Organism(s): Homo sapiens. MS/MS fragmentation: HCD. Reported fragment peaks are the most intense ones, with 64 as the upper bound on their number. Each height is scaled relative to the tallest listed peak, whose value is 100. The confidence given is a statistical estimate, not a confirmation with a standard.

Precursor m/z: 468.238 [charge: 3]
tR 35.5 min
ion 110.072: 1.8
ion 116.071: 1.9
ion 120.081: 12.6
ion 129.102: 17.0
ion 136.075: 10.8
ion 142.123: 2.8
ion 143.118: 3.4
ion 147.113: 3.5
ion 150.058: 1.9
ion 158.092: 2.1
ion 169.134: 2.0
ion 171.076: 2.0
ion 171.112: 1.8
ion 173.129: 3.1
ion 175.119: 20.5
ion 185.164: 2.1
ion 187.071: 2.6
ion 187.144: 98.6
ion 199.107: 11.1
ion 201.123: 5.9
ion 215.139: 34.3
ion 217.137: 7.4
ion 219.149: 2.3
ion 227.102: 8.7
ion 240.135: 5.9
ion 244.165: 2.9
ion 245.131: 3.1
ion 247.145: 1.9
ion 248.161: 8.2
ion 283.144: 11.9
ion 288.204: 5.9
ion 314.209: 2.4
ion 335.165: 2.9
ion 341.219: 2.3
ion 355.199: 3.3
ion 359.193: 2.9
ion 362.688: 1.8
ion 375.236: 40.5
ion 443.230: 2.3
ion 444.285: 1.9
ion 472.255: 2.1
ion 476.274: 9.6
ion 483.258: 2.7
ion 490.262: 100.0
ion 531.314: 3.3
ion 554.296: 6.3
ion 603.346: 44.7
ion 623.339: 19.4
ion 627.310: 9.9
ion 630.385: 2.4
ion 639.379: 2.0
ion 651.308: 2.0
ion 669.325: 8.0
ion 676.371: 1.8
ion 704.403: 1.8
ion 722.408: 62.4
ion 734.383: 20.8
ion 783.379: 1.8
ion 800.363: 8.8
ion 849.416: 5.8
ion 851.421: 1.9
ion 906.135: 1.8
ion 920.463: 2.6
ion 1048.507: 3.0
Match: PEKQADMLDSLR
Probability: 0.99
PTMs: none
Elemental formula: C58H99N17O21S
Monoisotopic mass: 1401.6922 Da
Intensity explained: 47%
Backbone bonds with an ion: 10 of 11
Source protein: Transformation/transcription domain-associated protein (TRRAP, Q9Y4A5)
Residues: 1818-1829
Protein's organism: Homo sapiens
Measured neutral mass: 1401.692 Da
Order not fixed by the main ion series: P1-E2
Annotation:
y4: 490.262
y5: 603.346
y3: 375.236
y6: 734.383
y1: 175.119
a2: 199.107
b7: 800.363
b2: 227.102
b6: 669.325
ML-CO internal: 217.137
b5: 554.296
y2: 288.204
SL internal: 201.123
y7: 849.416
b3: 355.199
SL-CO internal: 173.129
ML internal: 245.131
y9: 1048.507
b6++: 335.165
b4: 483.258
y8: 920.463
AD internal: 187.071
y1-NH3: 158.092
y4-H2O: 472.255
b6-H2O: 651.308